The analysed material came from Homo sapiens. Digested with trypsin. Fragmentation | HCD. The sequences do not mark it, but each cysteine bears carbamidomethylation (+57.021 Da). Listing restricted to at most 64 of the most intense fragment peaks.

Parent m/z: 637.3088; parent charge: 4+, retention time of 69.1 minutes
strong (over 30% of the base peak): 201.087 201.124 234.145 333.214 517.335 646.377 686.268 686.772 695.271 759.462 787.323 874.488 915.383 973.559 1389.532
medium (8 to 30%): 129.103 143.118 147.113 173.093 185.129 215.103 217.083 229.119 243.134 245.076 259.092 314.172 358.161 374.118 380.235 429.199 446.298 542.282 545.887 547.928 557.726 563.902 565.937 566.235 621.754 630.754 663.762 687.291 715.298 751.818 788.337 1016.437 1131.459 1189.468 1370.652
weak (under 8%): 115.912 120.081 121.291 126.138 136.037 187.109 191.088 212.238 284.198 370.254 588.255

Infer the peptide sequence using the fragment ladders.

Neutral mass 2545.206 Da (precursor m/z 637.3088, 4+).

Beginning at water plus a proton (19.018), read the y ions from the C-terminus:
y1 147.113: +128.095 = K
y2 234.145: +87.032 = S
y3 333.214: +99.069 = V
y4 446.298: +113.084 = L/I
y5 517.335: +71.037 = A
y6 646.377: +129.042 = E
y7 759.462: +113.085 = L/I
y8 874.488: +115.026 = D
y9 973.559: +99.071 = V
The gap from the last y ion to the whole peptide (MH+) is 1572.65, which corresponds to residues left unassigned

b series, read from the N-terminus, beginning at a proton (1.007):
b2 201.087: +200.080 = a mass that would fit A + E
b? 787.323: +586.236 = residues left unassigned
b? 915.383: +128.060 = Q
b? 1016.437: +101.054 = T
b? 1131.459: +115.022 = D
b? 1389.532: +258.073 = tentatively E + E

b 1389.532 plus y 973.559 differs from the neutral mass plus two protons by 184.13 = a mass that would fit A + L/I

Putting the steps together: {200.080}{586.236}QTD{258.073}{184.13}VDLEALVSK. This is not a full sequence. Read L as L or I.

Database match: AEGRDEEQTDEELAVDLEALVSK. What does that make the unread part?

AE accounts for the 200.080 gap (calc. 200.080).
GRDEE accounts for the 586.236 gap (calc. 586.235).
EE accounts for the 258.073 gap (calc. 258.085).
LA accounts for the 184.13 gap (calc. 184.121).
Total: 2545.203 Da calculated, 2545.206 Da from the precursor.

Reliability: 99%
Fragment matches: {"874.488": "y8", "695.271": "b12^2+", "646.377": "y6", "234.145": "y2", "517.335": "y5", "759.462": "y7", "333.214": "y3", "787.323": "b7", "915.383": "b8", "686.772": "b12-H2O^2+ 13C", "686.268": "b12-H2O^2+", "973.559": "y9", "201.124": "internal DL-CO", "201.087": "b2", "1389.532": "b12", "314.172": "internal ELA", "566.235": "b10^2+", "1016.437": "b9", "446.298": "y4", "630.754": "b11^2+", "751.818": "b13^2+", "429.199": "internal DLEA", "129.103": "y1-H2O", "229.119": "internal DL", "1131.459": "b10", "185.129": "internal LA", "245.076": "internal DE", "215.103": "internal VD", "147.113": "y1", "217.083": "internal TD", "380.235": "y7^2+", "173.093": "a2", "374.118": "internal DEE", "259.092": "internal EE", "621.754": "b11-H2O^2+", "358.161": "internal DLE", "243.134": "internal EL", "284.198": "internal LAV", "187.109": "internal VS"}